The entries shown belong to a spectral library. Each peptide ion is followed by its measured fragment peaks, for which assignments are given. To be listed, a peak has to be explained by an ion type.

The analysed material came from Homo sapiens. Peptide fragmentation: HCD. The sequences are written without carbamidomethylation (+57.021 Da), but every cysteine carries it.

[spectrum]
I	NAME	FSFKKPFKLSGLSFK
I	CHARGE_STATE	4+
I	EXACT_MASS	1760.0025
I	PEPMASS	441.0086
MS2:
120.081,1.000 <Imm-F>;
129.102,0.354 <y1-H2O+>;
130.086,0.063 <y1-NH3+>;
147.112,0.071 <y1+>;
207.112,0.155 <a2+>;
235.108,0.039 <b2+>;
276.170,0.032 <y2-H2O+>;
294.180,0.031 <y2+>;
373.222,0.015 <internal-KPF>;
381.218,0.050 <y3+>;
538.653,0.028 <y14+++>;
562.328,0.012 <b9++>;
562.830,0.014 <b9++ iso1>;
626.375,0.010 <y11++>;
638.350,0.057 <y6+>;
751.434,0.033 <y7+>;
879.529,0.012 <y8+>
P(correct): 0.99